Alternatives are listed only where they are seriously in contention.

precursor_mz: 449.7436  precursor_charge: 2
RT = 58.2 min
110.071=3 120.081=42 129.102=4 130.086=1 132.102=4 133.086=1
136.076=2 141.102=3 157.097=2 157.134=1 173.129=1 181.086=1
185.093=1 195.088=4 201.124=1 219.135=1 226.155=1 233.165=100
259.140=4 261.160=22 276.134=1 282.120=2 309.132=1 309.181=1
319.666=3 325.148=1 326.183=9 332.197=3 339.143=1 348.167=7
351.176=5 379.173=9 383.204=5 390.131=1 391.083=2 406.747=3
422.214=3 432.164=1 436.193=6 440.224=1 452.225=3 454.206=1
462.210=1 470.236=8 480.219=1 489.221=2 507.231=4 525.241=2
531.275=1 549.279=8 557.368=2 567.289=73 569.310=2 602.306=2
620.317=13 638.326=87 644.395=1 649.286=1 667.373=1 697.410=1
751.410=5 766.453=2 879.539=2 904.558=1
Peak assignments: 132.10: y1; 326.18: y3; 383.20: y4; 470.24: y5; 567.29: y6; 638.33: y7; 319.67: y7²⁺; 751.41: y8; 261.16: b2; 332.20: b3; 452.23: y5-H2O; 549.28: y6-H2O; 620.32: y7-H2O; 233.17: a2; 157.10: internal PS-CO; 185.09: internal PS; 195.09: internal GH; 282.12: internal SGH; 339.14: internal SGHG; 379.17: internal PSGH; 436.19: internal PSGHG; 110.07: Imm-H; 120.08: Imm-F
ID: FIAPSGHGL (99%)
Formula: C42H63N11O11 | Backbone bonds with an ion: 7 of 8 | Protein: Septin-7 (SEPTIN7, Q16181) | Taxon: Homo sapiens | Measured neutral mass: 897.473 Da

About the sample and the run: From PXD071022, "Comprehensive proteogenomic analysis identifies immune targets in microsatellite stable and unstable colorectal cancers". This one is from Homo sapiens. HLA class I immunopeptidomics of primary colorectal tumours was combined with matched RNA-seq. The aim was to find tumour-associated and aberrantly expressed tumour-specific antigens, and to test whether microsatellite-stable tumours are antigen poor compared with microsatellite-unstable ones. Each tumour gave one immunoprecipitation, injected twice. Conditions of this sample: material: primary tumor tissue (colon); clinical group: gastrointestinal stromal tumor; extract: HLA class I peptides (W6/32 immunoprecipitation). The samples were not digested with a protease. The peptides were measured on Orbitrap Ascend.